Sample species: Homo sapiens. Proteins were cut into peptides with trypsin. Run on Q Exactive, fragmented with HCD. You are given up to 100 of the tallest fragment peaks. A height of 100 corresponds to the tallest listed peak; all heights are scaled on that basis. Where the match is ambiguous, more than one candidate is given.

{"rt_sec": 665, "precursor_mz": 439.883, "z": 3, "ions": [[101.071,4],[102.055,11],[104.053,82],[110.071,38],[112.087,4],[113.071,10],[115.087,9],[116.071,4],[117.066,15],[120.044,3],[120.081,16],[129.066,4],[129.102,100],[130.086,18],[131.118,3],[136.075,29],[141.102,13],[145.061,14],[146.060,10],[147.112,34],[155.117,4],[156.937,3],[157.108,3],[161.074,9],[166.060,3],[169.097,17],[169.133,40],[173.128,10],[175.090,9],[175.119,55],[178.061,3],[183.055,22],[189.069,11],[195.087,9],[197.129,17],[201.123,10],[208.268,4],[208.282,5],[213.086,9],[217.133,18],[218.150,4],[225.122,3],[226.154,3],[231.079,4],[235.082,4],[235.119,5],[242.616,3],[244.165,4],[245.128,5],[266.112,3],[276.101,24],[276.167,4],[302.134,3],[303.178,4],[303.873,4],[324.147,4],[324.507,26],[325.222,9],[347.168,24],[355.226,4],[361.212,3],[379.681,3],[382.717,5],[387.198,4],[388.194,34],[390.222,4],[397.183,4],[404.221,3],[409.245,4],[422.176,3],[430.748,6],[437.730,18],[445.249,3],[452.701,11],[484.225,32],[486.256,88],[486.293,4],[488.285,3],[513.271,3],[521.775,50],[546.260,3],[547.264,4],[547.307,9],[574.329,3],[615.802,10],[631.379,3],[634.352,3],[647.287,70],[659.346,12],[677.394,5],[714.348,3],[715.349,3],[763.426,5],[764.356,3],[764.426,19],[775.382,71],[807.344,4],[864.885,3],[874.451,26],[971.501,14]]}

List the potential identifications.
  SGMAPVKYHGDR 99%

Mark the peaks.
104.053,immonium M
110.071,immonium H
112.087,immonium R-17
117.066,a2
136.075,immonium Y
141.102,int. AP-28
145.061,b2
157.108,y1-18
161.074,int. GM-28
169.097,int. AP
169.133,int. PV-28
175.119,y1
189.069,int. GM
195.087,int. HG
197.129,int. PV
242.616,y4(2+)
276.101,b3
324.147,y5(2+)
325.222,int. PVK
347.168,y3
379.681,y6-17(2+)
388.194,y6(2+)
437.730,y7(2+)
484.225,y4
486.256,y8(2+)
488.285,int. PVKY
521.775,y9(2+)
615.802,y11(2+)
647.287,y5
775.382,y6
874.451,y7
971.501,y8

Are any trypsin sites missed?
1, C-terminal to K7.

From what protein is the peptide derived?
DnaJ homolog subfamily C member 10 (DNAJC10, Q8IXB1), residues 209 to 220.

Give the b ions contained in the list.
b2 and b3.